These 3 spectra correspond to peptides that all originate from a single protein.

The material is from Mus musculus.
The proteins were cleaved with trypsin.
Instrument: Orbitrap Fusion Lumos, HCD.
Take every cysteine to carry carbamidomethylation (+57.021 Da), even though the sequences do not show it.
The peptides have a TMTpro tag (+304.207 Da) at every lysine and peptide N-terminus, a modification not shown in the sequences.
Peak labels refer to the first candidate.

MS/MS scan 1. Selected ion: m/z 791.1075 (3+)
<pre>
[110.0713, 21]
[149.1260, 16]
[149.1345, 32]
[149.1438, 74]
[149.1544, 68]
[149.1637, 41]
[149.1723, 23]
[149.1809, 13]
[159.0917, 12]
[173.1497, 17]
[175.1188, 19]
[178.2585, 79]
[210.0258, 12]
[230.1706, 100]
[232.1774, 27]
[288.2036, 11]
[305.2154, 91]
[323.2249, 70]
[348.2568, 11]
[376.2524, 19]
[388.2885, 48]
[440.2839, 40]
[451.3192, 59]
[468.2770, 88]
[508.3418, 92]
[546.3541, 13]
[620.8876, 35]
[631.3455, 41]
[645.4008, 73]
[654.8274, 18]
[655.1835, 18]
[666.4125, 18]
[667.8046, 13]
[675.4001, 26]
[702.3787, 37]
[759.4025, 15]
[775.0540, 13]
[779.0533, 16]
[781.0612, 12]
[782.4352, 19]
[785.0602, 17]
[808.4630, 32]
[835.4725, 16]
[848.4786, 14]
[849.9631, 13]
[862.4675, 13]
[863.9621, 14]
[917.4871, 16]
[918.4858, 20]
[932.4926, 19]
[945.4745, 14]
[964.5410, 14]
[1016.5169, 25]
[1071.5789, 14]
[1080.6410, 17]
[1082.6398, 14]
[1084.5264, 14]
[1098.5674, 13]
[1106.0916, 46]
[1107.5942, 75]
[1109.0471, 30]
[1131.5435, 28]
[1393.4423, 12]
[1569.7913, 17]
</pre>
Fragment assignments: {"y1": 451.3192, "y2": 508.3418, "y3": 645.4008, "y4": 808.4630, "y5++": 620.8876, "y9++": 835.4725, "b1": 468.2770, "b2": 631.3455, "b3": 702.3787, "b4": 759.4025, "b5": 945.4745, "b6": 1016.5169, "b7": 1131.5435, "b8++": 782.4352, "b9++": 863.9621, "b10++": 932.4926, "y10-NH3++": 862.4675, "a1": 440.2839, "a5": 917.4871, "imm H": 110.0713, "imm W": 159.0917, "cleaved tag": 305.2154}
First choice: YYAGWADKYHGK (very high, 99%)

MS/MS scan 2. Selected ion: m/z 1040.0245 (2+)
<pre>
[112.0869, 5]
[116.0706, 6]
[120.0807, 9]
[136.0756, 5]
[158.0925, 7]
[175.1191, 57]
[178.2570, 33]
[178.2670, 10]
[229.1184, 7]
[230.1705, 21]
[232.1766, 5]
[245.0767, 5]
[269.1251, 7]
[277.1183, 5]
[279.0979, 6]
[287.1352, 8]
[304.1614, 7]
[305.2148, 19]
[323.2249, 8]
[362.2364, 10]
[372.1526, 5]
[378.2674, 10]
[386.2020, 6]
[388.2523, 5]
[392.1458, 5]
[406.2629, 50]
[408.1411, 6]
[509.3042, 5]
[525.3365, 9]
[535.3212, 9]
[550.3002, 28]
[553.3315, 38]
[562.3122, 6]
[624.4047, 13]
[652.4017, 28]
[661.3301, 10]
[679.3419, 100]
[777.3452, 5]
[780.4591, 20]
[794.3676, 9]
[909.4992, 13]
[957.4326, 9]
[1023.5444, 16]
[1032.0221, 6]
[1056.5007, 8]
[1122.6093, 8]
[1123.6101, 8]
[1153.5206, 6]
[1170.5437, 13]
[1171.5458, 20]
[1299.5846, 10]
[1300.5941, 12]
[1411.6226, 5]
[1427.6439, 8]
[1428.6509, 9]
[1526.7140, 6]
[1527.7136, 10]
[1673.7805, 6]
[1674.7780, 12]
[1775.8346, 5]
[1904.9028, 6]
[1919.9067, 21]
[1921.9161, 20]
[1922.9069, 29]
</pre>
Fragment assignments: {"y1": 175.1191, "y2": 304.1614, "y4": 550.3002, "y5": 679.3419, "y6": 794.3676, "y7": 957.4326, "y8": 1056.5007, "y9": 1170.5437, "y10": 1299.5846, "y11": 1427.6439, "y12": 1526.7140, "y13": 1673.7805, "b1": 406.2629, "b2": 553.3315, "b3": 652.4017, "b4": 780.4591, "b5": 909.4992, "b6": 1023.5444, "b7": 1122.6093, "y1-NH3": 158.0925, "y2-NH3": 287.1352, "y3-NH3": 386.2020, "y5-H2O": 661.3301, "y6-NH3": 777.3452, "y9-NH3": 1153.5206, "b2-H2O": 535.3212, "a1": 378.2674, "a2": 525.3365, "a3": 624.4047, "VE internal": 229.1184, "DE internal": 245.0767, "EF internal": 277.1183, "YD internal": 279.0979, "QEN internal": 372.1526, "DEF internal": 392.1458, "YDE internal": 408.1411, "imm R-NH3": 112.0869, "imm F": 120.0807, "imm Y": 136.0756, "cleaved tag": 305.2148, "b7 isotope": 1123.6101, "y10 isotope": 1300.5941, "y11 isotope": 1428.6509, "y12 isotope": 1527.7136}
First choice: TFVQENVYDEFVER (very high, 99%)

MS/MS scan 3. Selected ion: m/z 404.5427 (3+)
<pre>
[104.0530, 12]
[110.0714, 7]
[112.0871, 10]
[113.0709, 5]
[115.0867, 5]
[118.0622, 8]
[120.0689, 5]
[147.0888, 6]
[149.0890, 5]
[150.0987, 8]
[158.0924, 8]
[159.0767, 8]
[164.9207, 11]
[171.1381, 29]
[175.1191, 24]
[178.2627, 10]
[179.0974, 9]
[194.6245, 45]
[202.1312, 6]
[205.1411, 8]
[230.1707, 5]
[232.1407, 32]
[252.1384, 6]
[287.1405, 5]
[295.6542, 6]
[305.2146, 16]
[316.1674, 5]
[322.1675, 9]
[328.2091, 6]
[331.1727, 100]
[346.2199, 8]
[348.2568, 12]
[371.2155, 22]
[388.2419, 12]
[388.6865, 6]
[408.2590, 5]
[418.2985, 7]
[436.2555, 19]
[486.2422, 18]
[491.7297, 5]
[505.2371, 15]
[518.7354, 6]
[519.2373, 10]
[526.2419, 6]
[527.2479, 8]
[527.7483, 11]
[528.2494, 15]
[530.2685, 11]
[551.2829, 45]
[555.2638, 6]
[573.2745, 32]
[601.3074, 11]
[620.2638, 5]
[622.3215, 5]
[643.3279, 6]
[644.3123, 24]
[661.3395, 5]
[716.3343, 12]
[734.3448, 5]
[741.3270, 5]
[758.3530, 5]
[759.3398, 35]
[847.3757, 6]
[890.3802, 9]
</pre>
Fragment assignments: {"y1": 175.1191, "y2": 232.1407, "y3": 388.2419, "y3++": 194.6245, "y4++": 252.1384, "y5++": 295.6542, "y6": 661.3395, "y6++": 331.1727, "y7++": 388.6865, "b1": 436.2555, "b2": 551.2829, "b3": 622.3215, "y1-NH3": 158.0924, "y3-NH3": 371.2155, "y4-NH3": 486.2422, "y5-NH3": 573.2745, "y5-NH3++": 287.1405, "y6-H2O": 643.3279, "y6-NH3": 644.3123, "y6-H2O++": 322.1675, "y7-H2O": 758.3530, "y7-NH3": 759.3398, "a1": 408.2590, "AS internal": 159.0767, "imm M": 104.0530, "imm R-NH3": 112.0871, "cleaved tag": 305.2146}
First choice: MDASDRGR (very high, 99%)

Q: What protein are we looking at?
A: Aldehyde dehydrogenase, mitochondrial (Aldh2, P47738).

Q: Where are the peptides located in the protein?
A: MDASDRGR (98-105), YYAGWADKYHGK (150-161), TFVQENVYDEFVER (327-340).

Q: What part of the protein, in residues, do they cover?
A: Coverage by residue: 34 of 519 (7%).